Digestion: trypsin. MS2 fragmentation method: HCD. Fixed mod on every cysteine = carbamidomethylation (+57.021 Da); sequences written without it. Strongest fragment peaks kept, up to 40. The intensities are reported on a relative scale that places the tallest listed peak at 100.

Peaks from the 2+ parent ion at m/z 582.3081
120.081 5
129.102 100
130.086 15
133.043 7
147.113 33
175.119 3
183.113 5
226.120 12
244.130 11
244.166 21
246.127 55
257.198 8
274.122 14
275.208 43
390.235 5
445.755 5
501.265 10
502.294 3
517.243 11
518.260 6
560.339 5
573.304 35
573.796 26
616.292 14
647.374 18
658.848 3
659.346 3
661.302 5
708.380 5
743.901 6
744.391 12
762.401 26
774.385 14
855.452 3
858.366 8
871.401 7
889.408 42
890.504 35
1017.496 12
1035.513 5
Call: CLKDSGIDKK (99%)
PTMs: only the fixed ones
Calculated mass: 1162.6016 Da
Mass error: +0.0 ppm
Backbone bonds with an ion: 9 of 9
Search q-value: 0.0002
Measured neutral mass: 1162.602 Da
Order taken from the database: none
Fragment ions:
y1 147.113
y2 275.208
y3 390.235
y5 560.339
y6 647.374
y7 762.401
y8 890.504
y8(2+) 445.755
y9(2+) 502.294
b2 274.122
b4 517.243
b6 661.302
b7 774.385
b8 889.408
b9 1017.496
y1-18 129.102
y1-17 130.086
y2-18 257.198
y7-18 744.391
b8-18 871.401
a1 133.043
a2 246.127
precursor-18(2+) 573.304
precursor-17(2+) 573.796
int(KD) 244.130